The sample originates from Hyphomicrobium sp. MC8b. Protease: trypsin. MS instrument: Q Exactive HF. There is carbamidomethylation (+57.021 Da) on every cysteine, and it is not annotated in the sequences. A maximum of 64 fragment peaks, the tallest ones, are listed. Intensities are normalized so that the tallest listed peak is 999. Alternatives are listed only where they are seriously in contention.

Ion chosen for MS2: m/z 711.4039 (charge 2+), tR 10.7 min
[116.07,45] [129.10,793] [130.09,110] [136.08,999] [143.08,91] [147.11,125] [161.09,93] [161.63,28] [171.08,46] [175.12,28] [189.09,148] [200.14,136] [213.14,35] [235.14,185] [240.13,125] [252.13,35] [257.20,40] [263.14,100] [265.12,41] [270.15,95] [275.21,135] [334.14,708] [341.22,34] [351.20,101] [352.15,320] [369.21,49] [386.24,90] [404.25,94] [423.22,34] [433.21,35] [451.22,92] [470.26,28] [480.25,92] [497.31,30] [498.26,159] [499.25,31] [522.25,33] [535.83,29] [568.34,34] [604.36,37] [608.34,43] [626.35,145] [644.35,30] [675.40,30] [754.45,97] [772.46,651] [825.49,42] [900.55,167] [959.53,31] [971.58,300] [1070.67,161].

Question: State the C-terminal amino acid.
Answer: Lysine, K.

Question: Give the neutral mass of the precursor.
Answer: 1420.793 Da, calculated as (m/z − 1.00728) × 2.

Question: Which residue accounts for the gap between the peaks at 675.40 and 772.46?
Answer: It works out to 97.06, which fits proline (P) (residue mass 97.05).

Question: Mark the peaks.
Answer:
129.10  y1-18
130.09  y1-17
136.08  imm Y
147.11  y1
161.09  a2
171.08  b2-18
189.09  b2
200.14  int(AK)
235.14  int(YV-28)
252.13  int(PAT-18)
257.20  y2-18
263.14  int(YV)
265.12  int(TY)
270.15  int(PAT)
275.21  y2
334.14  b3-18
352.15  b3
369.21  int(PATV)
386.24  y3-18
404.25  y3
423.22  a4
433.21  b4-18
451.22  b4
498.26  int(PATVE)
522.25  b5
535.83  y10(2+)
604.36  y5
626.35  int(PATVEK)
675.40  y6
754.45  y7-18
772.46  y7
900.55  y8
971.58  y9

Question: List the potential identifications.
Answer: STYVAKPATVEKK [99%]

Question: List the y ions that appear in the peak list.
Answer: y1, y2, y3, y5, y6, y7, y8, y9 and y10.